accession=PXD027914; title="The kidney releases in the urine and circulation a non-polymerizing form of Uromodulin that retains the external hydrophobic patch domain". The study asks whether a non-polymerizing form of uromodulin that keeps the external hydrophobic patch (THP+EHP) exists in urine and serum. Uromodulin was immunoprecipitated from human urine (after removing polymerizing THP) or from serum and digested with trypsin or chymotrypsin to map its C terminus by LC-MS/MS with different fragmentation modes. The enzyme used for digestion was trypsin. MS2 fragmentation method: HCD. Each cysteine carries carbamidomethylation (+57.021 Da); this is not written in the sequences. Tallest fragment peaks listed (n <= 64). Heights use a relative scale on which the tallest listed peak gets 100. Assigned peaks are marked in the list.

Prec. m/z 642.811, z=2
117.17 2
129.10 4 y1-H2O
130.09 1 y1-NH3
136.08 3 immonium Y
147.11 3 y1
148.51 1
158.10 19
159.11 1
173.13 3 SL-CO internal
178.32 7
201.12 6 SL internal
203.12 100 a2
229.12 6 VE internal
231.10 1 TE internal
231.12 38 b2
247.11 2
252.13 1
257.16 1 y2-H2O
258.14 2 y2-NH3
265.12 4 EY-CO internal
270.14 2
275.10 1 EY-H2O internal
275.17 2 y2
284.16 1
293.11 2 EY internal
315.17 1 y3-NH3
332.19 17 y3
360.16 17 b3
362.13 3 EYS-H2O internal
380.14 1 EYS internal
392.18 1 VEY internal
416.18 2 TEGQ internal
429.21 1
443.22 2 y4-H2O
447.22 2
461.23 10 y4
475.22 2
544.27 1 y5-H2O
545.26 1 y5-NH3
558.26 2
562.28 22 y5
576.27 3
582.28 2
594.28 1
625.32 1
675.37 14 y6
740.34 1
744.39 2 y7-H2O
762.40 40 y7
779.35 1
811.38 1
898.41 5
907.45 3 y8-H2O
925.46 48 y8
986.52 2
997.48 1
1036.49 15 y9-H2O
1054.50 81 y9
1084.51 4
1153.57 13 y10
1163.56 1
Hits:
1. MVEYSLTEGQK (confidence 99%)
Modifications: none | Calculated mass: 1283.6068 Da | Intensity explained: 87% | Backbone bonds with an ion: 10 of 10 | Precursor neutral mass: 1283.607 Da | Cleavage: one end was not made by the enzyme | Order not fixed by the main ion series: none